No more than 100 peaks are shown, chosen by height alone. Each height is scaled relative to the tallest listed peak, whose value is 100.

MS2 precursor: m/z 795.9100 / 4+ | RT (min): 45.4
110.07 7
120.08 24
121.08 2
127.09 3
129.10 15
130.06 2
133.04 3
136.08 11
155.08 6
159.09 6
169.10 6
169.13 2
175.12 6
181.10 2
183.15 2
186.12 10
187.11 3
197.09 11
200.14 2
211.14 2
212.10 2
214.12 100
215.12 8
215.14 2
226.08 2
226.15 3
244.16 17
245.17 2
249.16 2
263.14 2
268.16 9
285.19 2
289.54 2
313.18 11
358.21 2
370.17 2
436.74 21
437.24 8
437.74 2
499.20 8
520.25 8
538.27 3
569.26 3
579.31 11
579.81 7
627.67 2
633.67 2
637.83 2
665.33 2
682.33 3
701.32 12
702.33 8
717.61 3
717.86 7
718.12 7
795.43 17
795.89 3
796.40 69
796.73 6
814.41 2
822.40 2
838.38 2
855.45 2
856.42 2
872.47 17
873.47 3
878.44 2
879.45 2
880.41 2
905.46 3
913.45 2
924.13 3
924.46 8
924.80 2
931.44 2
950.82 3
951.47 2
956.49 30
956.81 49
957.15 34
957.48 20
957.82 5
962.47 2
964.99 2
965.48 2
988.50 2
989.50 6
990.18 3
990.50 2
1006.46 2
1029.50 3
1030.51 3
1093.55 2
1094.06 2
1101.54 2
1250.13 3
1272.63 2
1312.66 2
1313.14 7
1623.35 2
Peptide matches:
* VNVPGSQAQLKEVWEELDGLDPNRFNPK selected as M+1, probability 0.90
Modified residues: none
Calculated monoisotopic mass: 3178.6047 Da
Bond coverage: 12 of 27
Taxon: Homo sapiens
Measured neutral mass: 3179.611 Da (M+1 peak)
Annotation: 244.16 y_2 +PK, 358.21 y_3 +N, 872.47 y_7, 436.74 y_7++, 579.31 y_10++ +GLD, 1272.63 y_11 +D, 822.40 y_14++ +EEL, 964.99 y_16++ +VW, 1029.50 y_17++ +E, 1093.55 y_18++ +K, 924.13 y_24+++, 956.49 y_25+++ +P, 717.61 y_25++++, 989.50 y_26+++ +V, 214.12 b_2 +VN, 313.18 b_3 +V, 129.10 y_1-H2O, 226.15 y_2-H2O, 855.45 y_7-NH3, 197.09 b_2-NH3, 665.33 b_7-NH3, 186.12 a_2, 285.19 a_3, 127.09 PG-CO internal, 155.08 PG internal, 212.10 PN internal, 370.17 PGSQ internal, 120.08 imm(F), 159.09 imm(W), 121.08 imm(F) M+1, 215.12 b_2 M+1, 245.17 y_2 M+1, 437.24 y_7++ M+1, 437.74 y_7++ M+2, 579.81 y_10++ M+1, 717.86 y_25++++ M+1, 718.12 y_25++++ M+2, 873.47 y_7 M+1, 924.46 y_24+++ M+1, 924.80 y_24+++ M+2, 956.81 y_25+++ M+1, 957.15 y_25+++ M+2, 957.48 y_25+++ M+3, 1094.06 y_18++ M+1

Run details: Taxonomy: Homo sapiens. The sample: material: urine; clinical group: healthy; extract: protein fraction (ultrafiltration retentate, digested); fraction: fraction 7-9; method: LC-MS/MS, Q Exactive. Method used for fragmentation: HCD.